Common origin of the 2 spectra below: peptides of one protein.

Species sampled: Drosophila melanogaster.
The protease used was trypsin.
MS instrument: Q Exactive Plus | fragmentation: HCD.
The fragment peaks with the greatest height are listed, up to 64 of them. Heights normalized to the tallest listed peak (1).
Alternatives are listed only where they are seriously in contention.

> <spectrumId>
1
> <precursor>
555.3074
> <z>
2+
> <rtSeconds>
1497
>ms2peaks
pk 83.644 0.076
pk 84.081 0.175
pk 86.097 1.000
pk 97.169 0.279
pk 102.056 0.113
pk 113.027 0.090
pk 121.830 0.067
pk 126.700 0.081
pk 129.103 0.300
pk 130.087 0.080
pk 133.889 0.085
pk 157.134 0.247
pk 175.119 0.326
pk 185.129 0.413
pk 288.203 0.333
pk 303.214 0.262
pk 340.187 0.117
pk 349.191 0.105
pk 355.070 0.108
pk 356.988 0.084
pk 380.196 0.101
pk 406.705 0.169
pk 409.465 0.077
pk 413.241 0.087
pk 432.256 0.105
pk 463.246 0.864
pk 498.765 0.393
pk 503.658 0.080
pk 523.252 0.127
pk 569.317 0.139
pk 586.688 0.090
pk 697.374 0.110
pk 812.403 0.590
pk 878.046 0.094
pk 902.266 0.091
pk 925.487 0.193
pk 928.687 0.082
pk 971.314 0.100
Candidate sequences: {"LAIDQHEKR": "99%"}
Peak assignments: 84.081 = immonium K-NH3 | 86.097 = immonium L/I | 102.056 = immonium E | 157.134 = a2 | 175.119 = y1 | 185.129 = b2 | 303.214 = y2 | 340.187 = y5-H2O²⁺ | 349.191 = y5²⁺ | 406.705 = y6²⁺ | 413.241 = b4 | 432.256 = y3 | 463.246 = y7²⁺ | 498.765 = y8²⁺ | 569.317 = y4 | 697.374 = y5 | 812.403 = y6 | 925.487 = y7

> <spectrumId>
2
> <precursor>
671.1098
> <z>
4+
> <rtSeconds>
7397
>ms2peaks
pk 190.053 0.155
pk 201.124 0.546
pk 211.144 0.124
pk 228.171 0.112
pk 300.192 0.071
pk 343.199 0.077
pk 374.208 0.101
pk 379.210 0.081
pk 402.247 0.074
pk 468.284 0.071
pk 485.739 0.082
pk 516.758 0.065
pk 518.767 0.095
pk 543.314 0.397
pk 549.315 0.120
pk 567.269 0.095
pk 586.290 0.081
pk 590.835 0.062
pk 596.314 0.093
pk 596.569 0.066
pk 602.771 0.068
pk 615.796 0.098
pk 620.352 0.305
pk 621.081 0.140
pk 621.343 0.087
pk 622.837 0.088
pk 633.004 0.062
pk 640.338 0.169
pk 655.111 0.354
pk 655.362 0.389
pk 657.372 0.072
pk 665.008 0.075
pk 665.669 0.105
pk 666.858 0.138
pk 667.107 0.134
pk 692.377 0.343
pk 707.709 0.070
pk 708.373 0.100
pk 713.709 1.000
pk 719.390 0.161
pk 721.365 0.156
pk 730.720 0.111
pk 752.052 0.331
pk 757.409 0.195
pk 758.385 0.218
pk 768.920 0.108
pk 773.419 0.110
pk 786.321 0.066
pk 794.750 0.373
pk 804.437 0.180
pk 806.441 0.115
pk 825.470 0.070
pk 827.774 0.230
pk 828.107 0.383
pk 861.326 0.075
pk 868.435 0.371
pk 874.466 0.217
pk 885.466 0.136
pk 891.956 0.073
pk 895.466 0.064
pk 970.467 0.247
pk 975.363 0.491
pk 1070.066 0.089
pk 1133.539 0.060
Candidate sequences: {"SLVKDPQVRPTTDVLM[Oxidation]QHAFINR": "99%"}
Peak assignments: 201.124 = b2 | 228.171 = internal-VK | 300.192 = b3 | 343.199 = internal-VKD | 379.210 = y6²⁺ | 402.247 = y3 | 516.758 = y8²⁺ | 543.314 = b5 | 549.315 = y4 | 590.835 = y10-CH4SO²⁺ | 596.314 = y20⁴⁺ | 596.569 = y20⁴⁺ isotope | 620.352 = y5 | 621.081 = y21⁴⁺ | 622.837 = y10²⁺ | 655.111 = parent-CH4SO⁴⁺ | 655.362 = parent-CH4SO⁴⁺ isotope | 666.858 = parent-NH3⁴⁺ | 667.107 = parent-NH3⁴⁺ isotope | 713.709 = y18³⁺ | 719.390 = b13²⁺ | 752.052 = y19³⁺ | 757.409 = y6 | 768.920 = b14²⁺ | 794.750 = y20³⁺ | 825.470 = b15²⁺ | 827.774 = y21³⁺ | 828.107 = y21³⁺ isotope | 868.435 = y7-NH3 | 885.466 = y7 | 1070.066 = y18²⁺

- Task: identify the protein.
  Sterile20-like kinase, isoform B (Slik, Q9W179).